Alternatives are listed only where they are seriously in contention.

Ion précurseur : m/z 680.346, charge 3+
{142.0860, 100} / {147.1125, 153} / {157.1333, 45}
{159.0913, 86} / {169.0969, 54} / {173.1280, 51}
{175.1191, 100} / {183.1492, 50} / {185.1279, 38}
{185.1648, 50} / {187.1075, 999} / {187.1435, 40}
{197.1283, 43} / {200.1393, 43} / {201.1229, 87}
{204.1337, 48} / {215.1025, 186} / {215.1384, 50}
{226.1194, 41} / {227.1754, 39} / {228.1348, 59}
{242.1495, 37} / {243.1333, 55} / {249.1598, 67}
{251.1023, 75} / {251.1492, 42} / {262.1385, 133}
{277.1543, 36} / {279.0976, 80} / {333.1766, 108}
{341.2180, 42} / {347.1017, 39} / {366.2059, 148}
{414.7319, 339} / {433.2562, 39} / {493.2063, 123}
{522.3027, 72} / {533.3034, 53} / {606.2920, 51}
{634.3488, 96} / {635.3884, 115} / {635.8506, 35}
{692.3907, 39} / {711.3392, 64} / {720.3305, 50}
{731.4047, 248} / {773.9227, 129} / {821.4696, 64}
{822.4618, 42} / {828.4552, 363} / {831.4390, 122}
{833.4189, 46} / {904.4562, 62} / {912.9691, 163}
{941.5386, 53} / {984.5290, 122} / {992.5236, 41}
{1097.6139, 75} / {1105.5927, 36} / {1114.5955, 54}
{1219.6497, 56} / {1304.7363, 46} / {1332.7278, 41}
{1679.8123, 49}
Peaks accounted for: 147.1125 y1, 157.1333 internal IA-28, 185.1279 internal IA, 187.1075 a2, 200.1393 internal LN-28, 215.1025 b2, 228.1348 internal LN, 249.1598 internal YL-28, 251.1023 internal YD-28, 262.1385 y2, 277.1543 internal YL, 279.0976 internal YD, 333.1766 y3, 341.2180 internal LNL, 347.1017 internal C(+57.02)AD, 433.2562 internal YLR, 493.2063 y4, 606.2920 y5, 635.8506 y11^2+, 692.3907 y12^2+, 720.3305 y6, 773.9227 b13^2+, 831.4390 y14^2+, 833.4189 y7, 904.4562 y8, 912.9691 y15^2+, 1114.5955 y10
Sequences that fit:
  DVYDYLRPIALNLC(+57.02)ADK	0.99
Modified residues: carbamidomethylation on C14; Chemical formula: C91H143N23O28S; Protein's organism: Homo sapiens; Neutral mass: 2038.016 Da

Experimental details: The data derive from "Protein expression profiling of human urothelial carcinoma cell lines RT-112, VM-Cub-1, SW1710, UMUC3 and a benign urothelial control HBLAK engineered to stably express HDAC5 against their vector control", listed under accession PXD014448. Organism: Homo sapiens. Sample conditions: strain: UM-UC-3; material: cultured cells; genotype: empty vector control; health: urothelial carcinoma; medium: DMEM GlutaMAX with 10% fetal calf serum. Proteins were proteolysed with trypsin. Data were collected with HCD fragmentation on Q Exactive.